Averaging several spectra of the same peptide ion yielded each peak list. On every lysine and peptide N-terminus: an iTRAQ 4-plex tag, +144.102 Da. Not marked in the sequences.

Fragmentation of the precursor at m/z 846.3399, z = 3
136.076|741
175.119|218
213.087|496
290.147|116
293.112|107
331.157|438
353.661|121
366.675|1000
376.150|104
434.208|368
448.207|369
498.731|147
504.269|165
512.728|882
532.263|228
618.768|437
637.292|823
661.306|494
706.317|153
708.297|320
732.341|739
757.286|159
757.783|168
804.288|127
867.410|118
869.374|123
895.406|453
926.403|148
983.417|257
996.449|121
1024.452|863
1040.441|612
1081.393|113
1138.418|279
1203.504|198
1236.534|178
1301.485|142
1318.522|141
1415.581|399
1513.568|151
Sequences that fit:
1. SYHEAYEPDYGGGYS[+79.9663]PSYDR | 0.98
Modifications: phosphorylation on S15 | Calculated mass: 2535.9978 Da | Intensity explained: 96% | Cleavages seen: 12 of 19 | Species: Mus musculus | Residues the ladder does not order: S1-H3, P8-D9, G12-Y14, P16-Y18
Explained peaks:
- 366.68: b5++
- 512.73: b7++
- 1024.45: b7+
- 637.29: y5+
- 136.08: imm Y
- 732.34: b5+
- 1040.44: y10-H3PO4+
- 213.09: int PD
- 661.31: b4+
- 895.41: b6+
- 331.16: b4++
- 618.77: b9++
- 1415.58: y13-H3PO4+
- 448.21: b6++
- 708.30: y13-H3PO4++
- 1138.42: y10+
- 983.42: y9-H3PO4+
- 532.26: b3+
- 175.12: y1+
- 1203.50: y11-H3PO4+
- 1236.53: b9+
- 757.78: y13++ 13C
- 504.27: a3+
- 757.29: y13++
- 706.32: y6-H3PO4+
- 1513.57: y13+
- 926.40: y8-H3PO4+
- 1301.49: y11+
- 1318.52: y12-H3PO4+
- 804.29: y6+
- 869.37: y7-H3PO4+
- 996.45: a7+
- 353.66: y6-H3PO4++
- 867.41: a6+
- 290.15: y2+
- 1081.39: y9+
- 293.11: int YE
- 376.15: int PDY

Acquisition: The biological material was derived from Mus musculus. MS/MS fragmentation: HCD.